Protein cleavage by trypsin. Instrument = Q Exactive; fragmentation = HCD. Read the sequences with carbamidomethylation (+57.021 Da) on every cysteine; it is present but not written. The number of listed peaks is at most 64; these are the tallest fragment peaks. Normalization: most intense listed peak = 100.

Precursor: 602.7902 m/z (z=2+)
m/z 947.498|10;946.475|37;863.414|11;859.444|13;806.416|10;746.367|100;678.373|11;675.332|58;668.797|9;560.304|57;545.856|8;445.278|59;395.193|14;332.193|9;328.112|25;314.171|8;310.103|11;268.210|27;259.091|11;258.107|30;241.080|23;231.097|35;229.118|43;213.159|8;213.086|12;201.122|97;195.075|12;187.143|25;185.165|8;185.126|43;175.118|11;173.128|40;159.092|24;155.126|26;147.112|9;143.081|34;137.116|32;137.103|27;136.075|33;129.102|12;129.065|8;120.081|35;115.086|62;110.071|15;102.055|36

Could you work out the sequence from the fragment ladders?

From precursor m/z 602.7902 and charge 2+, the neutral mass comes to 1203.566 Da.

y-ion ladder, read starting at the C-terminus, from H2O plus a proton (19.018):
y1 185.126: +166.108 = R(+10.01)
y2 332.193: +147.067 = F
y3 445.278: +113.085 = L/I
y4 560.304: +115.026 = D
y5 675.332: +115.028 = D
y6 746.367: +71.035 = A
y7 859.444: +113.077 = L/I
y8 946.475: +87.031 = S
Between the last y ion and the whole peptide (MH+): 258.10 = a gap consistent with E + E

Together the steps give <gap 258.10>SLADDLFR(+10), with each open stretch written as its mass. Each L may be isoleucine.

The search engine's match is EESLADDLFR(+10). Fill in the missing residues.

258.10: EE, 258.085 by calculation
The whole peptide comes to 1203.565 Da, against 1203.566 measured.

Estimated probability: 0.99
Peak identities: a1 (102.055), immonium F (120.081), internal-SL-CO (173.128), y1 (185.126), internal-SL (201.122), internal-DL (229.118), a2 (231.097), b2-H2O (241.080), b2 (259.091), b3-H2O (328.112), y2 (332.193), y3 (445.278), y4 (560.304), y5 (675.332), y6 (746.367), y7 (859.444), y8 (946.475)